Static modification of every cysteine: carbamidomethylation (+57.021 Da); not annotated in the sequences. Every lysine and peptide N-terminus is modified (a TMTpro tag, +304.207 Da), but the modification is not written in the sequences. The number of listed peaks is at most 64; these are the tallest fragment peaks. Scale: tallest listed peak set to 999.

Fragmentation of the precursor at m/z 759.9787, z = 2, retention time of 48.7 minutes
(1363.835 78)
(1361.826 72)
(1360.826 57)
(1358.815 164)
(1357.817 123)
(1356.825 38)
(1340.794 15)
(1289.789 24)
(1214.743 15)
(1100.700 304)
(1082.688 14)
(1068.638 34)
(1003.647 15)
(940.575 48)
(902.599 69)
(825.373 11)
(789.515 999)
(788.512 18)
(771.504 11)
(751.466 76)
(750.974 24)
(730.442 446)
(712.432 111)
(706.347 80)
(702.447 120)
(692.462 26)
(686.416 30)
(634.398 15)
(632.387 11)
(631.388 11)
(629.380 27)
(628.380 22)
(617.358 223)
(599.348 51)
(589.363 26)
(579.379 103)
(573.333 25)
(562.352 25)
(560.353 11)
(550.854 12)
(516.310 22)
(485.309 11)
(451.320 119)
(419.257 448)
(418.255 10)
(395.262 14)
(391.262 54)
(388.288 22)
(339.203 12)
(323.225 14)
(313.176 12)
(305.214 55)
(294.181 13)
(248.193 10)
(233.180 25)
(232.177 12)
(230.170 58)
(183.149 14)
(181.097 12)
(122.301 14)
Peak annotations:
- y1 +K, 451.320
- y2 +Q, 579.379
- y3 +I, 692.462
- y4 +P, 789.515
- y4++, 395.262
- y5 +I, 902.599
- y6 +T, 1003.647
- y7 +P, 1100.700
- y7++, 550.854
- b1 +N, 419.257
- b2 +P, 516.310
- b3 +T, 617.358
- b4 +I, 730.442
- b6 +PI, 940.575
- b7 +Q, 1068.638
- y2-NH3, 562.352
- y4-H2O, 771.504
- y7-H2O, 1082.688
- b3-H2O, 599.348
- b4-H2O, 712.432
- a1, 391.262
- a3, 589.363
- a4, 702.447
- precursor-H2O++, 750.974
- precursor-NH3++, 751.466
- int PIQ, 339.203
- whole tag, 305.214
Match: NPTIPIQK
Confidence: firm, 99%
Modifications: only the fixed ones; Chemical formula: C57[13C]14H121N13[15N]4O18; Mass error: +0.1 ppm; Matched intensity: 76%; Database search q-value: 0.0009; From protein: Glycylpeptide N-tetradecanoyltransferase 2 (Nmt2, O70311); Taxon: Mus musculus; Neutral mass: 1517.943 Da

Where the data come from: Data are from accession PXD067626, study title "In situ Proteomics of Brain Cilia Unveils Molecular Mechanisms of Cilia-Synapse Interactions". Taxon: Mus musculus. Recorded for this sample: extract: streptavidin-enriched biotinylated proteins; fraction: fraction 9. Digest: trypsin. Fragmented by HCD.